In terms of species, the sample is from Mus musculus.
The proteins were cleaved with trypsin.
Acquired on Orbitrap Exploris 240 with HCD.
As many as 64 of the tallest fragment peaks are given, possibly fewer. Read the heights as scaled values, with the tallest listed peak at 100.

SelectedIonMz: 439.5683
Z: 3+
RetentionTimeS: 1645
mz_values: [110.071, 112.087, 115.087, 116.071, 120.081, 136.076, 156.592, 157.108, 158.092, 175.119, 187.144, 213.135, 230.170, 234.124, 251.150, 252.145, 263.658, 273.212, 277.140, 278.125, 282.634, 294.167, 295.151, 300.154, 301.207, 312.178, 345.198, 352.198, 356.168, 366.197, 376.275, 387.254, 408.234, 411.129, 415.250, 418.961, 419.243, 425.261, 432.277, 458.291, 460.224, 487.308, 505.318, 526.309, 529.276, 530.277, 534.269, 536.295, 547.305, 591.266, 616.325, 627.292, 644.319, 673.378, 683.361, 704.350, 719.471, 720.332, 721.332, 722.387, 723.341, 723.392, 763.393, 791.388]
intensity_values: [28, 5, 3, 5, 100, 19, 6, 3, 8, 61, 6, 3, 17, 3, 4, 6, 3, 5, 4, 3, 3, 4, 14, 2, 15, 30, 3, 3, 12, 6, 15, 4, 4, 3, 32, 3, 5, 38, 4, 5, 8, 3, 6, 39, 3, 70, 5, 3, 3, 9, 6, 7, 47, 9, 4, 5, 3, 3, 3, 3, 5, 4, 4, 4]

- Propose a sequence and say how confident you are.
  (+229.16)-ANDNFTIHR (very high, 99%)

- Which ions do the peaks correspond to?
  110.07 [immonium H], 112.09 [immonium R-NH3], 120.08 [immonium F], 156.59 [y_2^2], 157.11 [y_1-H2O], 158.09 [y_1-NH3], 175.12 [y_1], 213.14 [y_3^2], 230.17 [cleaved tag], 251.15 [int. IH], 263.66 [y_4^2], 273.21 [a_1], 294.17 [y_2-H2O], 295.15 [y_2-NH3], 301.21 [b_1], 312.18 [y_2], 352.20 [int. TIH], 387.25 [a_2], 408.23 [y_3-NH3], 415.25 [b_2], 425.26 [y_3], 526.31 [y_4], 530.28 [b_3], 616.33 [a_4], 627.29 [b_4-NH3], 644.32 [b_4], 673.38 [y_5], 763.39 [a_5], 791.39 [b_5]

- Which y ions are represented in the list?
  y1, y2, y3, y4 and y5.

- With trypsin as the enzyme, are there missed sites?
  No, none.